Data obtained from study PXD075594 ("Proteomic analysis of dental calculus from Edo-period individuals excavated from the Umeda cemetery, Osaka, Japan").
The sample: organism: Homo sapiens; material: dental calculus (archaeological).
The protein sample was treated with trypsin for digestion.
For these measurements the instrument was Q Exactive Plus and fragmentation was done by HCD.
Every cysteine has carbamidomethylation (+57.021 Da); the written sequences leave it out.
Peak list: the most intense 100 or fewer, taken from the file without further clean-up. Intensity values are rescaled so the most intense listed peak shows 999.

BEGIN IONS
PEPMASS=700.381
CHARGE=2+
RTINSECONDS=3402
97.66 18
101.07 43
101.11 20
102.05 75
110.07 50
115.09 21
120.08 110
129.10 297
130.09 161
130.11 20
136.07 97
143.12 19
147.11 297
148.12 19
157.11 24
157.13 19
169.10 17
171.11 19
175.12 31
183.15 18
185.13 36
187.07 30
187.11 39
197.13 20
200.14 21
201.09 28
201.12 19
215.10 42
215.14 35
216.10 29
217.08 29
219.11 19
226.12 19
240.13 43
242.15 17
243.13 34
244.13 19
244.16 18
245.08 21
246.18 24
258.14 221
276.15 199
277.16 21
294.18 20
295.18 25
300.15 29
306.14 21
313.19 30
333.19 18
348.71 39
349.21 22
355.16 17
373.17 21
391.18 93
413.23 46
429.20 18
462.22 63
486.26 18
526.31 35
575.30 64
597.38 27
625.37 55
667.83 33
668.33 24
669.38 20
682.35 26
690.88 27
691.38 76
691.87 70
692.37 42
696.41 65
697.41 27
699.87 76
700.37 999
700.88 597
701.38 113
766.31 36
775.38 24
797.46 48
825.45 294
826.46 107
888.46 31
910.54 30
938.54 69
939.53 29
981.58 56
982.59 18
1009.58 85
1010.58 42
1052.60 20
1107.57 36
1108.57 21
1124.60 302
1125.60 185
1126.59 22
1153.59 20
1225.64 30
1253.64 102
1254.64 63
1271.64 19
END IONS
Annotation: 147.11 y1 +K, 276.15 y2 +E, 391.18 y3 +D, 462.22 y4 +A, 575.30 y5 +L, 775.38 y7 +AE, 526.31 b5, 625.37 b6 +V, 313.19 b6^2, 696.41 b7 +A, 348.71 b7^2, 825.45 b8 +E, 413.23 b8^2, 938.54 b9 +L, 1009.58 b10 +A, 1124.60 b11 +D, 1253.64 b12 +E, 129.10 y1-18, 130.09 y1-17, 258.14 y2-18, 373.17 y3-18, 1225.64 y12-18, 1107.57 b11-17, 597.38 a6, 797.46 a8, 910.54 a9, 981.58 a10, 691.87 precursor-17^2, 700.37 precursor^2, 143.12 internal VA-28, 157.13 internal IA-28, 171.11 internal VA, 185.13 internal IA, 187.07 internal AD, 201.09 internal AE, 215.14 internal EL-28, 217.08 internal DE-28, 243.13 internal EL, 245.08 internal DE, 300.15 internal VAE, 429.20 internal ELAD, 101.11 immonium K, 102.05 immonium E, 130.11 y1-18+i, 148.12 y1+i, 277.16 y2+i, 349.21 b7^2+i, 692.37 precursor-17^2+i, 700.88 precursor^2+i, 701.38 precursor^2+2i, 826.46 b8+i, 939.53 b9+i, 982.59 a10+i, 1010.58 b10+i, 1108.57 b11-17+i, 1125.60 b11+i, 1254.64 b12+i
Rank 1: RIAANVAELADEK, 0.99
PTMs: none | Calculated mass: 1398.7467 Da | Order not fixed by the main ion series: R1-N5